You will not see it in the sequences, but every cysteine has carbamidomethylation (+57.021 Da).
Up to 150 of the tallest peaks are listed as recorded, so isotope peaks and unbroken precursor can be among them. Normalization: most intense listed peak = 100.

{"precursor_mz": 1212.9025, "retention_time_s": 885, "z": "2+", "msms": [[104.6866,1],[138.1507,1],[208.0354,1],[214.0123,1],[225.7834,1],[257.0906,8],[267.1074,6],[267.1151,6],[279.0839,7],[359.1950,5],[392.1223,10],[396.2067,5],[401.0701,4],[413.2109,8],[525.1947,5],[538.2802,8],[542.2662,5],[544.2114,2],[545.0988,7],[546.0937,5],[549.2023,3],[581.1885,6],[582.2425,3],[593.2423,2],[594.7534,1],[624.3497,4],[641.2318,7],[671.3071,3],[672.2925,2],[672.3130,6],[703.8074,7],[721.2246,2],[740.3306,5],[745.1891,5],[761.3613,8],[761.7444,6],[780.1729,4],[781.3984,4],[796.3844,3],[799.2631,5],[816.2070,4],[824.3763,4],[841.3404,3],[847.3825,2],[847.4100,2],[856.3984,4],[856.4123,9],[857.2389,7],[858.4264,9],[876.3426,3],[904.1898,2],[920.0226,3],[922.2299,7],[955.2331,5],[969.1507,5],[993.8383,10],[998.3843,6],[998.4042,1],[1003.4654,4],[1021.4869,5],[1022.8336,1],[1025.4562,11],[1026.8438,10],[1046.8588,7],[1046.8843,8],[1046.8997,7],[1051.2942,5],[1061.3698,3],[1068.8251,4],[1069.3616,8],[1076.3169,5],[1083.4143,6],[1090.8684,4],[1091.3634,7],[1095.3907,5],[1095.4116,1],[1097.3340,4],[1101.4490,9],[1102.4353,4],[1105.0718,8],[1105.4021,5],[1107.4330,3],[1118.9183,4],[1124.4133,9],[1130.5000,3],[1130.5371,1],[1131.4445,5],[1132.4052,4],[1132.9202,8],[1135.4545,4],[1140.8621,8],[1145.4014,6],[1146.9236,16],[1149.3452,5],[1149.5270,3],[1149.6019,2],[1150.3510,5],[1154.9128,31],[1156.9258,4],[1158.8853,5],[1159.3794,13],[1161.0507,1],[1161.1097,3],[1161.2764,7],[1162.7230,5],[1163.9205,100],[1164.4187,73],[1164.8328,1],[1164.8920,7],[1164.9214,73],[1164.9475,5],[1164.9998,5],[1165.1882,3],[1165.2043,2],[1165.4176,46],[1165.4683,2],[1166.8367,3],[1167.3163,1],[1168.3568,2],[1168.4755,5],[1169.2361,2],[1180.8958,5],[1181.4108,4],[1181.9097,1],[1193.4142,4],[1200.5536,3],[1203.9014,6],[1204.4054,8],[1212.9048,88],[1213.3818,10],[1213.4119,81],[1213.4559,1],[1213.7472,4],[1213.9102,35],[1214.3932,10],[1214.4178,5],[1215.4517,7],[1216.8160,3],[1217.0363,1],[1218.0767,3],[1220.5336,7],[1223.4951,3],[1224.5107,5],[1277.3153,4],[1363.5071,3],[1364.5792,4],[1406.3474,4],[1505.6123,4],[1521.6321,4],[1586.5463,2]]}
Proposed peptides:
1. M[Oxidation]S[Phospho]DDEDDDEEEYGKEEHEK [secure]
PTMs: oxidation on M1 and phosphorylation on S2
Elemental formula: C92H134N23O50PS
Precursor mass error: -8.4 ppm
Backbone bonds with an ion: 11 of 18
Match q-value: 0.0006
Protein match: Transcription elongation factor SPT6 (SUPT6H, Q7KZ85)
Observed mass: 2423.790 Da
Residues whose order the peaks leave open: M1-D3, G13-K14, H17-K19
Ions assigned: y3 at 413.2109, internal EEHE at 525.1947, y4 at 542.2662, b4 at 545.0988, y5 at 671.3071, y11++ at 703.8074, y6-H2O at 781.3984, y7 at 856.4123, y14++ at 876.3426, b7 at 904.1898, y16++ at 998.3843, y17-H2O++ at 1046.8843, b18-H3PO4++ at 1090.8684, b18-H3PO4++ isotope at 1091.3634, y9-H2O at 1130.5000, prec-H3PO4++ at 1163.9205, prec-H3PO4++ isotope at 1164.4187, prec-H3PO4++ 2nd isotope at 1164.9214, prec-H2O++ at 1203.9014, prec-H2O++ isotope at 1204.4054, b10 at 1277.3153, b11 at 1406.3474, y12 at 1521.6321

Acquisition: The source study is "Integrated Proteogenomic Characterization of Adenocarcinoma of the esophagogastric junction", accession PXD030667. The sample was prepared from Homo sapiens. Protein digestion was performed with trypsin. Instrument of acquisition: autoflex.